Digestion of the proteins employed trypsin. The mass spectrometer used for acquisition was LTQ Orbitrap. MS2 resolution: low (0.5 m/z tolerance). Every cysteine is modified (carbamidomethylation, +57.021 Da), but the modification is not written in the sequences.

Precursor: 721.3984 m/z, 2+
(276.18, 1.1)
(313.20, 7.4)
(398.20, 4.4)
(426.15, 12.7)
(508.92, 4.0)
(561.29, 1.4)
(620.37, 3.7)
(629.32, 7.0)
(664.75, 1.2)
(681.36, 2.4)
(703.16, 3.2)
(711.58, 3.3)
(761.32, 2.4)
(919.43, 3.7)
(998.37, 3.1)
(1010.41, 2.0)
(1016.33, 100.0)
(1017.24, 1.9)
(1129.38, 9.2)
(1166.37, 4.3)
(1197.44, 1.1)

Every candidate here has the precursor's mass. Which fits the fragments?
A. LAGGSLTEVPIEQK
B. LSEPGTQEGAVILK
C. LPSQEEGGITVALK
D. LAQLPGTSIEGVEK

Option D, LAQLPGTSIEGVEK.

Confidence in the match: 99%
Explained peaks:
- y2, 276.18
- b3, 313.20
- a4, 398.20
- b4, 426.15
- y10++, 508.92
- y5, 561.29
- y12-H2O++, 620.37
- y12++, 629.32
- b7, 681.36
- y7, 761.32
- y9, 919.43
- y10-H2O, 998.37
- b10, 1010.41
- y10, 1016.33
- y10 isotope, 1017.24
- y11, 1129.38
- b12, 1166.37